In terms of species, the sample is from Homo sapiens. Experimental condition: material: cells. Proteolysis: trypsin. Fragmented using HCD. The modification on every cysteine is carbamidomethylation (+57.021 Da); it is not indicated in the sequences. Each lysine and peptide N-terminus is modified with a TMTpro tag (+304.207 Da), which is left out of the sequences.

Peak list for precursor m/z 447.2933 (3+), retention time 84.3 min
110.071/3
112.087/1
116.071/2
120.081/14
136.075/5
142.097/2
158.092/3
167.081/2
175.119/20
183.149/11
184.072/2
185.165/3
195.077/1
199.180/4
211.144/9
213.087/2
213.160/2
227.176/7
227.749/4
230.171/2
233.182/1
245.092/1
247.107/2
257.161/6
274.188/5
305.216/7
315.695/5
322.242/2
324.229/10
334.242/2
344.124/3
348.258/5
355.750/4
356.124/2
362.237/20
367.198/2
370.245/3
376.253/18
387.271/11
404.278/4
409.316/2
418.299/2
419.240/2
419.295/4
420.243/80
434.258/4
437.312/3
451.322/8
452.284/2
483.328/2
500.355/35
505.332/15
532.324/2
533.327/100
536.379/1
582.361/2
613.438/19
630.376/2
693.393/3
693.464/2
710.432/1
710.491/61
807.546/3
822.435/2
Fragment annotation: imm(R-NH3) = 112.087, y1-NH3+ = 158.092, y1+ = 175.119, internal-LP-CO = 183.149, internal-LV-CO = 185.165, internal-IL-CO = 199.180, internal-LP = 211.144, internal-LV = 213.160, internal-IL = 227.176, y2-NH3+ = 257.161, y2+ = 274.188, whole tag = 305.216, internal-PIL = 324.229, y6++ = 355.750, y3-NH3+ = 370.245, y3+ = 387.271, y7++ = 404.278, b1+ = 420.243, internal-PILL = 437.312, y4-NH3+ = 483.328, y4+ = 500.355, a2+ = 505.332, b2+ = 533.327, internal-PILLV = 536.379, y5+ = 613.438, b3+ = 630.376, y6-NH3+ = 693.464, y6+ = 710.491, y7+ = 807.546
Best hit: DLPPILLVR [0.99]
PTMs: only the fixed ones | Chemical formula: C57[13C]7H111N13[15N]2O15 | Theoretical neutral mass: 1338.8560 Da | Bond coverage: 8 of 8 | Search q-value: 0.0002 | From protein: Solute carrier family 12 member 2 (SLC12A2, P55011) | Location: 1193-1201 | Residues whose order the peaks leave open: none